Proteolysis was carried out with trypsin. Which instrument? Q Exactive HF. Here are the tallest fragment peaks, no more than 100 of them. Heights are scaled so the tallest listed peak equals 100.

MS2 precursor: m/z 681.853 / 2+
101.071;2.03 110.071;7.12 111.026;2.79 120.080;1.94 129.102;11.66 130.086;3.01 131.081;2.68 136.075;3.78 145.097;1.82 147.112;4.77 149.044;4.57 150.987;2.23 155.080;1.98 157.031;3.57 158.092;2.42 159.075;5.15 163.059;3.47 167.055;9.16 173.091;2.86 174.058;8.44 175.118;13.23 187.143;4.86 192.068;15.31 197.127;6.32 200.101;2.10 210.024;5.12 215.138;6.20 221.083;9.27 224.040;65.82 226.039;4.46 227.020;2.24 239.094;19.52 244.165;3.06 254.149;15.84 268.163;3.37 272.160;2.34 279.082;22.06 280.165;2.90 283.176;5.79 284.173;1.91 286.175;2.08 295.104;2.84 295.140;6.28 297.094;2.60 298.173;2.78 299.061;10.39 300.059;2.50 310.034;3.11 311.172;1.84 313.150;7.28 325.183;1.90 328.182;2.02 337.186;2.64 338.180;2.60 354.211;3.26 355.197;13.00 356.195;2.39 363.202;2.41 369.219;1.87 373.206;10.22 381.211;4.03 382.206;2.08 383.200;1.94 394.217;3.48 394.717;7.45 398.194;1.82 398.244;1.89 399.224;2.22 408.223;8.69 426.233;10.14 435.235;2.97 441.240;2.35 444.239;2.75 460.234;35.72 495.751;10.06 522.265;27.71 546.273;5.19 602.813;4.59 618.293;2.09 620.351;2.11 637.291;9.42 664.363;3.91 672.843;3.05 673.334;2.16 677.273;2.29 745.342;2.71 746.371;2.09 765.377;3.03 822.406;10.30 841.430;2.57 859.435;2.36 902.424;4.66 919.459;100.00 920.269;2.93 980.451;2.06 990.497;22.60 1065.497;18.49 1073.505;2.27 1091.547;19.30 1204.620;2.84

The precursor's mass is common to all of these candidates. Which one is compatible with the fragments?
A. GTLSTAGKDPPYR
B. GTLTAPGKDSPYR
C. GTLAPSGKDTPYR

Choice B (GTLTAPGKDSPYR). Matched ions (b and y): 10 for A, 21 for B and 9 for C.

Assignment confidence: confident, 99%
Assignments:
131.081  a2
136.075  immonium Y
145.097  internal TA-CO
155.080  internal PG
158.092  y1-NH3
159.075  b2
173.091  internal TA
175.118  y1
187.143  internal TL-CO
197.127  internal TL-H2O
215.138  internal TL
244.165  a3
254.149  b3-H2O
268.163  internal LTA-H2O
272.160  b3
283.176  internal PGK
286.175  internal LTA
338.180  y2
354.211  internal APGK
355.197  b4-H2O
373.206  b4
383.200  y6^2
426.233  b5-H2O
435.235  y3
444.239  b5
460.234  y8^2
495.751  y9^2
522.265  y4
546.273  y10^2
602.813  y11^2
637.291  y5
672.843  precursor-H2O^2
673.334  precursor-NH3^2
765.377  y6
822.406  y7
841.430  b9
902.424  y8-NH3
919.459  y8
990.497  y9
1091.547  y10
1204.620  y11